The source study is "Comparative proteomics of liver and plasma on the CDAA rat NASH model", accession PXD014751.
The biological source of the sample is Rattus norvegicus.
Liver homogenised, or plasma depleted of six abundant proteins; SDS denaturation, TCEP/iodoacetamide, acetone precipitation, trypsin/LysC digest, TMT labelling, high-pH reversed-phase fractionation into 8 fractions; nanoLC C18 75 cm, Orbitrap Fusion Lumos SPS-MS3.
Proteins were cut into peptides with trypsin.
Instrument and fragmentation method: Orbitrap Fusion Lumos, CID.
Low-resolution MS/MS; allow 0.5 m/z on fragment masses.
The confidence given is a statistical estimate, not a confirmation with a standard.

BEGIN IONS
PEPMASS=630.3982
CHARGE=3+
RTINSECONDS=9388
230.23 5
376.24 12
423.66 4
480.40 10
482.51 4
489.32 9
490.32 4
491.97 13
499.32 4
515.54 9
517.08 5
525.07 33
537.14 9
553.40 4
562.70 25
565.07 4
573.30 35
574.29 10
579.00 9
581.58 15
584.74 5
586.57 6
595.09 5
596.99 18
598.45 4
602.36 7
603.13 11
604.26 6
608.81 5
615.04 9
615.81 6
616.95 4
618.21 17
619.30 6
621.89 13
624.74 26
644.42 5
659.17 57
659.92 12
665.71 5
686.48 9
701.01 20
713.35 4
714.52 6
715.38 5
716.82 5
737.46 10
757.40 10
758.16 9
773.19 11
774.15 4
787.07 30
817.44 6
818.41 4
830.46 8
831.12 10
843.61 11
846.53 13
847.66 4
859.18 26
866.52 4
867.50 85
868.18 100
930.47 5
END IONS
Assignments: 376.24 [y1 +K[+229.1629]]; 489.32 [y2 +L]; 846.53 [y3 +K[+229.1629]]; 480.40 [y4(2+) +I]; 537.14 [y5(2+) +L]; 602.36 [y6(2+) +M]; 659.17 [y7(2+) +I]; 573.30 [b3 +[+229.1629]-NND]; 686.48 [b4 +I]; 817.44 [b5 +M]; 930.47 [b6 +L]; 701.01 [b8(2+) +IK[+229.1629]]; 757.40 [b9(2+) +L]; 624.74 [prec-18(3+)]; 490.32 [y2 M+1]; 574.29 [b3 M+1]; 818.41 [b5 M+1]; 847.66 [y3 M+1]
Best candidate: [+229.1629]-NNDIMLIK[+229.1629]LK[+229.1629]
Match probability: 99%
Not ruled out: none close
Mods: a TMT 6/10/11-plex tag on the N-terminus, a TMT 6/10/11-plex tag on K8 and a TMT 6/10/11-plex tag on K10
Theoretical neutral mass: 1888.1788 Da
Mass error: -3.2 ppm
Cleavages seen: 7 of 9
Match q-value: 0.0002
Species: Bos taurus
Observed mass: 1888.173 Da
Cleavage: one end was not made by the enzyme